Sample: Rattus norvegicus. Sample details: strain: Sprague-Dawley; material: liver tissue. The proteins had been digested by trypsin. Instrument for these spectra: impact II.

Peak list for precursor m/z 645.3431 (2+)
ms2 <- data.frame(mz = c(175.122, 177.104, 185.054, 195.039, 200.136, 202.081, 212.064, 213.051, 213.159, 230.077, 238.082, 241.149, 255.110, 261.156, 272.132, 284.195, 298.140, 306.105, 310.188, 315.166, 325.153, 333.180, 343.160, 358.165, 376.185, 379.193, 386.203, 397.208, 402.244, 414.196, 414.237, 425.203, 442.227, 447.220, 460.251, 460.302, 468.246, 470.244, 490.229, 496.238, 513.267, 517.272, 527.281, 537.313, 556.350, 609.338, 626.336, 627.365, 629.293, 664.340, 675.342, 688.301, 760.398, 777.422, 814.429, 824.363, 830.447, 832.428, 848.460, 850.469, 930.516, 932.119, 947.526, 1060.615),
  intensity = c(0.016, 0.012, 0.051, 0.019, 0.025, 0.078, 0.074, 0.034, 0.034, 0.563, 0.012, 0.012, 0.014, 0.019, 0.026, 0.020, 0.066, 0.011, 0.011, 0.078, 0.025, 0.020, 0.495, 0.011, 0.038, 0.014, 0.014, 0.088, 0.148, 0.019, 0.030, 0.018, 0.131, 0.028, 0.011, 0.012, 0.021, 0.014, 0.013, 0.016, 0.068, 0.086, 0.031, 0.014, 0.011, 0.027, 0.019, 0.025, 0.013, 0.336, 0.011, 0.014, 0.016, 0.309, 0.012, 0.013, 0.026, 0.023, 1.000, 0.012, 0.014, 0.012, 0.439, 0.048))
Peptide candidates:
1. DNLVAIFDINR (99%)
PTMs: none; Formula: C57H92N16O18; Monoisotopic mass: 1288.6776 Da; Explained intensity: 85%; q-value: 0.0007; Source protein: Transketolase (Tkt, P50137); Protein positions: 176-186; Observed mass: 1288.672 Da; Termini: one end was not made by the enzyme
What each peak is: y7 = 848.460, b2 = 230.077, b3 = 343.160, y8 = 947.526, y5 = 664.340, y6 = 777.422, y3 = 402.244, b4 = 442.227, y4 = 517.272, a2 = 202.081, a3 = 315.166, b2-H2O = 212.064, b5 = 513.267, y9 = 1060.615, int(IFD) = 376.185, b2-NH3 = 213.051, int(LV) = 213.159, a4 = 414.237, int(AIFD) = 447.220, y7-H2O = 830.447, y2-NH3 = 272.132, b3-H2O = 325.153, int(LVA) = 284.195, b4-NH3 = 425.203, y1 = 175.122, y6-NH3 = 760.398, b5-NH3 = 496.238, int(FDIN) = 490.229